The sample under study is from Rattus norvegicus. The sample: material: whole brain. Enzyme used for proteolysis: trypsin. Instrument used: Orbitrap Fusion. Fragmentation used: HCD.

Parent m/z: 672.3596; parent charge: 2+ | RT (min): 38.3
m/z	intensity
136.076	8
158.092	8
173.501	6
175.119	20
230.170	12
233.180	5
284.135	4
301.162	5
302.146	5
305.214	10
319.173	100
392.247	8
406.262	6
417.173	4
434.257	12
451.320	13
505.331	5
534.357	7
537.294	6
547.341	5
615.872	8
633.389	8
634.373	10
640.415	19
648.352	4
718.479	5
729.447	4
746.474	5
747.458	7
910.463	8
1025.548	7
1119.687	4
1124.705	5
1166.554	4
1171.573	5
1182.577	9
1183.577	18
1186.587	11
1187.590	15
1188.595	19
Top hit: [TMTpro]-ELSLYDGSR
Posterior probability: 99%
Chemical formula: C52[13C]7H95N13[15N]2O20 | Monoisotopic mass: 1342.7053 Da | Error: -0.5 ppm
Peak assignments: y1 = 175.12, y3 = 319.17, y8 = 910.46, b1 = 434.26, b2 = 547.34, b3 = 634.37, b4 = 747.46, b6 = 1025.55, y1-NH3 = 158.09, y3-H2O = 301.16, y3-NH3 = 302.15, y4-NH3 = 417.17, b4-H2O = 729.45, a1 = 406.26, immonium Y = 136.08, cleaved tag = 305.21